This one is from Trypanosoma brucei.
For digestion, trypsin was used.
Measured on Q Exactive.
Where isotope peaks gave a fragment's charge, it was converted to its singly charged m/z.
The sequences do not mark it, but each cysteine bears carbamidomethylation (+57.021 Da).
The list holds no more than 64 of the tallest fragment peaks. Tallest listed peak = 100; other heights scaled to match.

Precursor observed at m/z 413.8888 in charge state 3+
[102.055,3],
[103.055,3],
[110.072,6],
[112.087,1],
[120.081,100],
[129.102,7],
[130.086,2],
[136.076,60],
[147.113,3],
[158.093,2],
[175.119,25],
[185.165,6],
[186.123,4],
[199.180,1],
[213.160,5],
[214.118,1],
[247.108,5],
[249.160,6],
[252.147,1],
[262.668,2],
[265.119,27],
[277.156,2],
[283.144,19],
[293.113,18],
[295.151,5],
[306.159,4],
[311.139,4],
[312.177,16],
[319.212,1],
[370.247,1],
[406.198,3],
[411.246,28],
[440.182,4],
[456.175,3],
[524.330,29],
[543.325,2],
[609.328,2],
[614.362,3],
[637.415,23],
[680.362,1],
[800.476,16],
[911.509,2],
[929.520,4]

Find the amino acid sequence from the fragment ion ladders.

Precursor neutral mass is 1238.645 Da (m/z 413.8888, charge state 3+).

y ladder, read from the C-terminal end, beginning with water plus a proton (19.018):
y1 175.119: +156.101 = R
y2 312.177: +137.058 = H
y3 411.246: +99.069 = V
y4 524.330: +113.084 = L/I
y5 637.415: +113.085 = L/I
y6 800.476: +163.061 = Y
y7 929.520: +129.044 = E
Spacing between the final y ion and MH+: 310.13 = a mass that would fit F + Y

b series | from N-terminus | start H+ (1.007):
b2 311.139: +310.132 = a mass that would fit F + Y
b3 440.182: +129.043 = E

Reading, N- to C-terminus: (310.132 Da)EYLLVHR (unresolved stretches are given as masses). L = Leu or Ile.

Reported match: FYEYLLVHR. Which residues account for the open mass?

310.132 Da is FY, whose residues add up to 310.132.
Its calculated mass is 1238.645 Da, and the precursor gives 1238.645.

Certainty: firm, 99%
Annotated peaks: 102.055 imm E; 110.072 imm H; 112.087 imm R-NH3; 120.081 imm F; 136.076 imm Y; 158.093 y1-NH3; 175.119 y1; 185.165 LV-CO internal; 213.160 LV internal; 249.160 YL-CO internal; 262.668 y4^2+; 265.119 YE-CO internal; 277.156 YL internal; 283.144 a2; 293.113 YE internal; 295.151 y2-NH3; 311.139 b2; 312.177 y2; 319.212 y5^2+; 406.198 EYL internal; 411.246 y3; 440.182 b3; 456.175 YEY internal; 524.330 y4; 637.415 y5; 800.476 y6; 911.509 y7-H2O; 929.520 y7